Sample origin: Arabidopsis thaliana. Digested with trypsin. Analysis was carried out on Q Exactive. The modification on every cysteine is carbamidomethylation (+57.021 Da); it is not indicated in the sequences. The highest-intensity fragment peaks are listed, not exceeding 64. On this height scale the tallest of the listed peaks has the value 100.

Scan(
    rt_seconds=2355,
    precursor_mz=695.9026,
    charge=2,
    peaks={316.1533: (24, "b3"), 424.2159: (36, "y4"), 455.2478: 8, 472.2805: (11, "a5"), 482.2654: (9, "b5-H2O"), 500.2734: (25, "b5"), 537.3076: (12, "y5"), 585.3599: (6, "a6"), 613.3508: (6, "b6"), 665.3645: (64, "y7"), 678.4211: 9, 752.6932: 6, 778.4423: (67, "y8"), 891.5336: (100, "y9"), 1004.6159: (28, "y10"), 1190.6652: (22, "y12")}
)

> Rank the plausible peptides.
1. LSDAILLGAIGGYK [very high]

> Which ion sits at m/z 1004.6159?
It is y10 at m/z 1004.6159: the last 10 residues (ILLGAIGGYK), charge 1+.

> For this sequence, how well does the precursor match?
+2.8 ppm, based on a calculated m/z of 695.9007.

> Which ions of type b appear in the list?
b3, b5 and b6.

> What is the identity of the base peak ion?
The peak at m/z 891.5336 comes from y9, that is, the last 9 residues (LLGAIGGYK), charge 1+.